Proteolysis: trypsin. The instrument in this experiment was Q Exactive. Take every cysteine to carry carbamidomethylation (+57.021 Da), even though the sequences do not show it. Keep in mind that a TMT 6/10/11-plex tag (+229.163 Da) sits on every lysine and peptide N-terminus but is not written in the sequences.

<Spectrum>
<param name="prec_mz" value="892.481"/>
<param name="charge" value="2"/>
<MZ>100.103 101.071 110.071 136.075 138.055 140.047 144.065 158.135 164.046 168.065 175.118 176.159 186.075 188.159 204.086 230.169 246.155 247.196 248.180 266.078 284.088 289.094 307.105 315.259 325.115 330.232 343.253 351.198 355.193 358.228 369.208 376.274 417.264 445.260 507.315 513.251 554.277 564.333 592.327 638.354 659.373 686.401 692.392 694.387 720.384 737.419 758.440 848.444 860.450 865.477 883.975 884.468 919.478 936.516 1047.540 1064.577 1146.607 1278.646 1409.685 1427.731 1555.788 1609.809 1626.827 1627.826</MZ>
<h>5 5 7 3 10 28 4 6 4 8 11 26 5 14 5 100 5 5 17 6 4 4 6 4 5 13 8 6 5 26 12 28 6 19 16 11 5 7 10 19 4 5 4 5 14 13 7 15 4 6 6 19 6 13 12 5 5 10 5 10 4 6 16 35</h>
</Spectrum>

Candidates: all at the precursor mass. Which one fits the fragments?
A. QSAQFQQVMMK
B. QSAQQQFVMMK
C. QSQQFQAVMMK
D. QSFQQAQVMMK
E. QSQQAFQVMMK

Option D.

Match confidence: very high
Peak identities:
m/z 376.274: y1
m/z 507.315: y2
m/z 638.354: y3
m/z 737.419: y4
m/z 865.477: y5
m/z 936.516: y6
m/z 1064.577: y7
m/z 358.228: b1
m/z 445.260: b2
m/z 592.327: b3
m/z 720.384: b4
m/z 848.444: b5
m/z 919.478: b6
m/z 1047.540: b7
m/z 1146.607: b8
m/z 330.232: a1
m/z 417.264: a2
m/z 564.333: a3
m/z 692.392: a4
m/z 883.975: precursor-NH3++
m/z 101.071: imm(Q)
m/z 230.169: whole tag